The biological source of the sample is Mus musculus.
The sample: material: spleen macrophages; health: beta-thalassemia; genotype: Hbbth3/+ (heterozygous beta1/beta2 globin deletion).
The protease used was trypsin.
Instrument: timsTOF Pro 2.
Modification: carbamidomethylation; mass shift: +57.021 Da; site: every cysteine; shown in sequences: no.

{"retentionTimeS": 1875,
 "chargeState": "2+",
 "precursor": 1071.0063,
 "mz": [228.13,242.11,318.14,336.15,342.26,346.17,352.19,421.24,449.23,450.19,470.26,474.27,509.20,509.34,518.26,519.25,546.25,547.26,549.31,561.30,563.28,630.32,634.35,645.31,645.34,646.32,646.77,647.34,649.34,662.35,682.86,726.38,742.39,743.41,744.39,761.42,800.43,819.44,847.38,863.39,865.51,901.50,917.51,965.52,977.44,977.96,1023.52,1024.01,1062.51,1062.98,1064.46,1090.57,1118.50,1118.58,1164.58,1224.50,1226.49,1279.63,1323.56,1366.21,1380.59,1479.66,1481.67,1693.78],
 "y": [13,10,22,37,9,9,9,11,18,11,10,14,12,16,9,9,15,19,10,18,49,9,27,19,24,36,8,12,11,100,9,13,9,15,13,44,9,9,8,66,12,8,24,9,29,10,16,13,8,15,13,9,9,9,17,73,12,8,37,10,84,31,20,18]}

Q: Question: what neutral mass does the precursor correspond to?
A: 2139.998 Da; that is (m/z − 1.00728) times 2.

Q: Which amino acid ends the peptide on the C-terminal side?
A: Lysine (K)

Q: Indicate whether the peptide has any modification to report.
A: No, none.

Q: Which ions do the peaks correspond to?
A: IN internal = 228.13 | PSG internal = 242.11 | b3-H2O = 318.14 | b3 = 336.15 | b4 = 449.23 | FINV internal = 474.27 | y4 = 509.20 | b5-NH3 = 546.25 | b5 = 563.28 | a6 = 634.35 | b6-NH3 = 645.31 | b6 = 662.35 | b7-H2O = 743.41 | b7-NH3 = 744.39 | b7 = 761.42 | b8-H2O = 800.43 | y8 = 863.39 | b9 = 917.51 | y9 = 977.44 | precursor-NH3++ = 1062.51 | y10 = 1064.46 | b11 = 1164.58 | y11 = 1224.50 | y12 = 1323.56 | y13 = 1380.59 | y14 = 1479.66

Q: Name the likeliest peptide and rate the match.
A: {"TSFINVVGVCSNPSGLCSDK": "confident"}

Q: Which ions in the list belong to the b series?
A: b3, b4, b5, b6, b7, b9 and b11.

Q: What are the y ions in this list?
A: y4, y8, y9, y10, y11, y12, y13 and y14.